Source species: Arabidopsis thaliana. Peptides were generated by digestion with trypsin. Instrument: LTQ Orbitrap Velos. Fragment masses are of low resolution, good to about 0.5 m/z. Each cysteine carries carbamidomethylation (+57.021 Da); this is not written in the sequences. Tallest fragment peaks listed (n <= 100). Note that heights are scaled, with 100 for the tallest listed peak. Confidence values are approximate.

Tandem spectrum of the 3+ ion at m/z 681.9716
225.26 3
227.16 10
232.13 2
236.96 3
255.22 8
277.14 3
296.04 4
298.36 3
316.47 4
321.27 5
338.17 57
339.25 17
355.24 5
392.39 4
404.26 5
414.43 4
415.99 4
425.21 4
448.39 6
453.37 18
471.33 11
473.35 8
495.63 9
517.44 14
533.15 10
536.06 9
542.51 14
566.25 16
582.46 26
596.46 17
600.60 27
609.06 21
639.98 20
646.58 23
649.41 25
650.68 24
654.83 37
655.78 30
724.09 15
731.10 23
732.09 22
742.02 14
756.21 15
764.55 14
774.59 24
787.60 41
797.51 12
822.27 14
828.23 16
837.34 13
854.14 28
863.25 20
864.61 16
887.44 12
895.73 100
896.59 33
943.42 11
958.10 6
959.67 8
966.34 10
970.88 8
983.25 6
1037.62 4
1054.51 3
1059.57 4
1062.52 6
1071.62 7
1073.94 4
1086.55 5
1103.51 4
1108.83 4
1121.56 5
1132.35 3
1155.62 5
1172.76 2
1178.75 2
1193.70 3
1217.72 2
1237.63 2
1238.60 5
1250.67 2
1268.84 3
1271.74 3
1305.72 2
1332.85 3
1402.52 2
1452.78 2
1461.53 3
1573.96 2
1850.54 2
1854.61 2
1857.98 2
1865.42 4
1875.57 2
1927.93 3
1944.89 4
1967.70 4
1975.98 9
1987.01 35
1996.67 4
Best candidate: (+42.01)-LDSELKNMQDM(+15.99)VEDYR
Conf.: highly likely
Chemical formula: C84H134N22O33S2; Monoisotopic mass: 2042.8925 Da; Precursor error: +0.2 ppm; Bonds covered: 7 of 15; Protein: Keratin, type II cytoskeletal 1 (KRT1, P04264); Location: 252-267; Species: Homo sapiens
Assignments: 338.17 is y(2), 453.37 is y(3), 227.16 is y(3)^2+, 582.46 is y(4), 943.42 is y(7), 1071.62 is y(8), 887.44 is y(14)^2+, 609.06 is b(10)^2+, 854.14 is b(14)^2+, 321.27 is y(2)-NH3, 1054.51 is y(8)-NH3, 542.51 is b(9)-H2O^2+, 787.60 is b(13)-H2O^2+, 600.60 is b(5) or b(10)-NH3^2+